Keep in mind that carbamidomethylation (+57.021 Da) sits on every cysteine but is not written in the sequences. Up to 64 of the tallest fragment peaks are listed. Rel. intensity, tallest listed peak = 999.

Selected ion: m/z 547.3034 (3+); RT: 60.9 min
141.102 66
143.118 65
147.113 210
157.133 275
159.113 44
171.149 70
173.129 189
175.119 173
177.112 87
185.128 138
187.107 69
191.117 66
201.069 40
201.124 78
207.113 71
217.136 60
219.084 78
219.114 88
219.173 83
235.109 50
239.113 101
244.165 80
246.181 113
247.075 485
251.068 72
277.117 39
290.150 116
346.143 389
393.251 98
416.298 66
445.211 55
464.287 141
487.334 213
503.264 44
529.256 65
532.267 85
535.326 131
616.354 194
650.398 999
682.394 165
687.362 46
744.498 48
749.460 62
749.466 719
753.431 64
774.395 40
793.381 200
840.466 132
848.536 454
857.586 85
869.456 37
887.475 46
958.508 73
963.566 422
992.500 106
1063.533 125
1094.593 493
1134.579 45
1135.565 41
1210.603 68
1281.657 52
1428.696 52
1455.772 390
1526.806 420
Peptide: LAFRQPSSAFAAFVK
Confidence: 0.99
Alternative assignments: none close
Chemical formula: C78H118N20O19
Theoretical neutral mass: 1638.8882 Da
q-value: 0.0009
Source protein: Complement C3 (C3, P01024)
Species: Homo sapiens
Measured neutral mass: 1638.888 Da
Specificity: one end was not made by the enzyme
Interpreted peaks: 147.113 (y1) | 157.133 (a2) | 185.128 (b2) | 246.181 (y2) | 290.150 (internal AFA) | 393.251 (y3) | 464.287 (y4) | 535.326 (y5) | 616.354 (b5) | 682.394 (y6) | 753.431 (y7) | 840.466 (y8) | 869.456 (b8-H2O) | 887.475 (b8) | 958.508 (b9) | 1135.565 (y11-NH3) | 1455.772 (y13) | 1526.806 (y14)

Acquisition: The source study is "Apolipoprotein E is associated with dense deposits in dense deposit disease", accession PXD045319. Sample origin: Homo sapiens. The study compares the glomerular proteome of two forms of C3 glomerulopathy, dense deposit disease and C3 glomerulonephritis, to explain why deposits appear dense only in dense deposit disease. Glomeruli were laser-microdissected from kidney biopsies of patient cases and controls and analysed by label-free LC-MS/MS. Sample details: material: laser-microdissected glomeruli (FFPE kidney biopsy); clinical group: C3 glomerulonephritis. The proteins were cleaved with trypsin.